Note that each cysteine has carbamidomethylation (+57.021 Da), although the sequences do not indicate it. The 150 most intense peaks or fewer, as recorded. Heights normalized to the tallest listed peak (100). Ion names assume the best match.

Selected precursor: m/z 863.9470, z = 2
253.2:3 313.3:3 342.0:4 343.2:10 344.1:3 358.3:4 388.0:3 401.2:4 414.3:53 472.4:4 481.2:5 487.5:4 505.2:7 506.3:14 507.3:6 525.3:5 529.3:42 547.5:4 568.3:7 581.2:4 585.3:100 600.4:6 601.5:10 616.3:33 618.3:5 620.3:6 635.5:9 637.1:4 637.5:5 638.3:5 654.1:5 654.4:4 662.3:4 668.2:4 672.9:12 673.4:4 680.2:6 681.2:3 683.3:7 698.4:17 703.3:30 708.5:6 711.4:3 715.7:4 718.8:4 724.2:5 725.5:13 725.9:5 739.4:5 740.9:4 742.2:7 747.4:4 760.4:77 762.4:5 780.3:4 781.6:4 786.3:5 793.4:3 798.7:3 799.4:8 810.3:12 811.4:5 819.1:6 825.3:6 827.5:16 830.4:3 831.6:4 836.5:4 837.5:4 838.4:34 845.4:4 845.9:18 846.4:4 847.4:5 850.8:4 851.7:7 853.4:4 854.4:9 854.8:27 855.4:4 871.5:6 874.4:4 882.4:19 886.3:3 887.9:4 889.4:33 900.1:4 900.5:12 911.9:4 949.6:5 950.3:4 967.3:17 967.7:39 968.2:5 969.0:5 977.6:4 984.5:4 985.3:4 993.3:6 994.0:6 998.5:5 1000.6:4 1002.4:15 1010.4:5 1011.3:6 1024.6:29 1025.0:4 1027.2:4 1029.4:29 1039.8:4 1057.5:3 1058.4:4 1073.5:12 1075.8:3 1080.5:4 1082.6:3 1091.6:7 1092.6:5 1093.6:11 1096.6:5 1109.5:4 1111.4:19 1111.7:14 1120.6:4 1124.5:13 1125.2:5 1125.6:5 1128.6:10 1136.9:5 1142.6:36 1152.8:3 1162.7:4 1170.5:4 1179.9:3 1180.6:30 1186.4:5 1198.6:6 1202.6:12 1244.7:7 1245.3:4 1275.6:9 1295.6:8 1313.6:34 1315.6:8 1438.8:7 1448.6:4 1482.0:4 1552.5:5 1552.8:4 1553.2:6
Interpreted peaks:
y8 760.4
y4 414.3
y5 529.3
b9 967.7
b8 838.4
b13 1313.6
y6 616.3
y9 889.4
b12-H2O 1180.6
y7 703.3
b10 1024.6
p-H2O^2+ 854.8
y10 1002.4
b11 1111.7
b7 725.5
y11 1073.5
y12 1202.6
b11-H2O 1093.6
y13 1315.6
b12 1198.6
b9-H2O 949.6
b5 525.3
y10-H2O 984.5
b6 654.4
b16 1552.8
First choice: VAQLLEALEGSSDPAAR, probability 99%
Mods: none; Explained intensity: 39%; Backbone bonds with an ion: 11 of 16; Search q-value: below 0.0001; Protein: phosphoribosylaminoimidazole carboxylase (AB1Y20_005182, A0AB34J549); Position in protein: 385-401; Organism: Prymnesium parvum; Observed mass: 1725.879 Da

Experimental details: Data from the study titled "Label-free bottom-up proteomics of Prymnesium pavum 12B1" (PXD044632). Biological source: Prymnesium parvum. Experimental condition: strain: 12B1; material: lyophilized cell pellet; extract: tryptic peptides (urea/SDS lysate). Proteolysis: trypsin. The peptide ions were fragmented by CID; the mass spectrometer was Orbitrap Fusion. The fragment scans are low resolution (about ±0.5 m/z).